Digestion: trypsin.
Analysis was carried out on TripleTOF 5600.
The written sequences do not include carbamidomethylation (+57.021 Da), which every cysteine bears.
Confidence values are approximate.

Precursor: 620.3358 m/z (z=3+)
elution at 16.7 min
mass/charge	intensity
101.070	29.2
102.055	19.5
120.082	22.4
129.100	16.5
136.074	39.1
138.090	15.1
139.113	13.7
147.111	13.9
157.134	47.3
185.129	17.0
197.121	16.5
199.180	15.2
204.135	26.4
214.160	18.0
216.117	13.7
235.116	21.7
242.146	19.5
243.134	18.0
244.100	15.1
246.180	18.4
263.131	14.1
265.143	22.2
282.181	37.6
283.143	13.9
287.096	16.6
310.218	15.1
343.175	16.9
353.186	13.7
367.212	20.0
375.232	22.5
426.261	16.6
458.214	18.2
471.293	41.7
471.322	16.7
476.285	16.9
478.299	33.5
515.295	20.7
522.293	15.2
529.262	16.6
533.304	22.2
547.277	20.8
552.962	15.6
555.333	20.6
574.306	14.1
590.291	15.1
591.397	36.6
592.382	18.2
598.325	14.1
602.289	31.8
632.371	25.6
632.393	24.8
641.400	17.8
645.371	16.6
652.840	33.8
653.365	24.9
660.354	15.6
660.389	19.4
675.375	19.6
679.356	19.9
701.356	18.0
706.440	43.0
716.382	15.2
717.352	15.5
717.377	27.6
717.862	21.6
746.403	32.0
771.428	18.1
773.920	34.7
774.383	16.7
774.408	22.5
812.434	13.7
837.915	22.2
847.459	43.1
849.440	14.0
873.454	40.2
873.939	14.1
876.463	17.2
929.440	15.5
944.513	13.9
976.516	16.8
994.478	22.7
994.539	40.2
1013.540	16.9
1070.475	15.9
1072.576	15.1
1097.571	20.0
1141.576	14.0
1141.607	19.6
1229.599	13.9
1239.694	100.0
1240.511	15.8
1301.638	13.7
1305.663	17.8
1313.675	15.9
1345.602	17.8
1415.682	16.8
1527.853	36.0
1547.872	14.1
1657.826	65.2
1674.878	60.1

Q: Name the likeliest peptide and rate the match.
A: ALQLEYFFTAGKDEVK
Posterior probability: 90%

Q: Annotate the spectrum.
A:
Imm-Q: 101.070
Imm-E: 102.055
Imm-F: 120.082
Imm-Y: 136.074
y1: 147.111
a2: 157.134
b2: 185.129
y2: 246.180
y11^2: 652.840
y6: 675.375
b6-17: 701.356
y12^2: 717.352
y7: 746.403
y14^2: 837.915
y8: 847.459
y9-18: 976.516
y9: 994.539
y10: 1141.576
y12-18: 1415.682
y14-17: 1657.826

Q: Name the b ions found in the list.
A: b2.

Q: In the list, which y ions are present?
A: y1, y2, y6, y7, y8, y9, y10, y11, y12 and y14.